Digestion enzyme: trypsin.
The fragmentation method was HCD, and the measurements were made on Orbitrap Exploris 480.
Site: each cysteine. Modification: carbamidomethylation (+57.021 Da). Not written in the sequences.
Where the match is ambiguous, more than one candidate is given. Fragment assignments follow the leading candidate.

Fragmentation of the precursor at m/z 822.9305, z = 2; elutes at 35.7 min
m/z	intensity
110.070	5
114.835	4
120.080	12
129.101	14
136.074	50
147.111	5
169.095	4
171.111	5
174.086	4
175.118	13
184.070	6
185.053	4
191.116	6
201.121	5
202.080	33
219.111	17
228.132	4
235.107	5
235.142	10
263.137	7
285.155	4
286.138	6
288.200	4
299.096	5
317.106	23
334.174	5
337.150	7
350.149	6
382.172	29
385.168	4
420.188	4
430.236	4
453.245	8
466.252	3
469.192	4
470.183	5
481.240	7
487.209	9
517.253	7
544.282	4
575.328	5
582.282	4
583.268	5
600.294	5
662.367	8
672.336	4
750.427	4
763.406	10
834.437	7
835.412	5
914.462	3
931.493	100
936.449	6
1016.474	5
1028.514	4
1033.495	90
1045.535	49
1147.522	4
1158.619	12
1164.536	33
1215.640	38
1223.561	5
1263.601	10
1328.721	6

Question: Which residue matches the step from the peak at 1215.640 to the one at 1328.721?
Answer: Gap of 113.081 observed, consistent with residue mass 113.084 for leucine or isoleucine (L/I).

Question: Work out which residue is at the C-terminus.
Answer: R = arginine.

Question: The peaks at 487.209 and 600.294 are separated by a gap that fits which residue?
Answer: The spacing comes out at 113.085. That corresponds to leucine or isoleucine (L/I), residue mass 113.084.

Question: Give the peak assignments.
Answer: y1 +R 175.118; y2 +I 288.200; y5 +GMV 575.328; y7 +TS 763.406; y8 +A 834.437; y9 +P 931.493; y9++ 466.252; y10 +N 1045.535; y11 +L 1158.619; y12 +G 1215.640; y13 +L 1328.721; b2 +NS 202.080; b3 +D 317.106; b5 +LG 487.209; b6 +L 600.294; y9-NH3 914.462; y10-NH3 1028.514; b2-H2O 184.070; b2-NH3 185.053; b3-H2O 299.096; b5-NH3 470.183; b6-H2O 582.282; b6-NH3 583.268; a2 174.086; internal-PA 169.095; internal-LG 171.111; internal-LN 228.132; internal-GLN 285.155; internal-DLG 286.138

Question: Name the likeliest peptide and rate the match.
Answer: NSDLGLNPATSGMVIR [90%]
Probably co-isolated: FAYVMPTYQNPTGR (2+, m/z 822.89): b2 219.111; b3 382.172; y4 430.236; b4 481.240; y5 544.282; y6 672.336; y8 936.449; y9 1033.495; y10 1164.536; y11 1263.601